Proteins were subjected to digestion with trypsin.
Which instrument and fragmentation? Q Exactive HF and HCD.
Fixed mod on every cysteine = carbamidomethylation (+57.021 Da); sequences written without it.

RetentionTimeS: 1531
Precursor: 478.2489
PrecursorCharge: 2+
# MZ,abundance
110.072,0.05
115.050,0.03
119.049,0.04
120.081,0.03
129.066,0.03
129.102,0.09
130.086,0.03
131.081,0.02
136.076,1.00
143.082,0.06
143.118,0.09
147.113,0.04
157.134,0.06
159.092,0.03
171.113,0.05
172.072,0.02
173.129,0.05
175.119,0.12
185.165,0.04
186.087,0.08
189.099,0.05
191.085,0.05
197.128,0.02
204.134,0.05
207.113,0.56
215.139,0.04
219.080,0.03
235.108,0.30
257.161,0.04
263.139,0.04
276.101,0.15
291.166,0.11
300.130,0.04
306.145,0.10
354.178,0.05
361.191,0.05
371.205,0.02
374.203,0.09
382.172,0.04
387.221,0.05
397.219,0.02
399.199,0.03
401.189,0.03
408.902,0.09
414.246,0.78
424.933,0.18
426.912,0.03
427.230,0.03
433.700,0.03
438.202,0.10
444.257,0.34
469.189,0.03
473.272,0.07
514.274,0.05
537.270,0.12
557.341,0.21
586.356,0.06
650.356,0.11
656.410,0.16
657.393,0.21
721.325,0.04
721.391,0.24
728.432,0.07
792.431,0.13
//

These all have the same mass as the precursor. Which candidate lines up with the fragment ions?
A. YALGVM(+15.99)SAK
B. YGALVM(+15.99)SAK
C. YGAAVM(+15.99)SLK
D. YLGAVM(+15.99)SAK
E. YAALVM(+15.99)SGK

E (YAALVM(+15.99)SGK). Match counts for b and y ions: 4 for A, 2 for B, 2 for C, 2 for D and 10 for E.

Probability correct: 99%
Interpreted peaks: 147.113 y1; 204.134 y2; 291.166 y3; 438.202 y4; 537.270 y5; 650.356 y6; 721.391 y7; 792.431 y8; 235.108 b2; 306.145 b3; 129.102 y1-H2O; 130.086 y1-NH3; 374.203 y4-CH4SO; 473.272 y5-CH4SO; 586.356 y6-CH4SO; 657.393 y7-CH4SO; 728.432 y8-CH4SO; 207.113 a2; 143.082 internal-AA; 136.076 imm(Y)
Likely interfering peptide: GGGQVIPTAR, charge 2, m/z 478.27; its peaks: 115.050 b2; 172.072 b3; 175.119 y1; 300.130 b4; 399.199 b5; 444.257 y4; 557.341 y5; 656.410 y6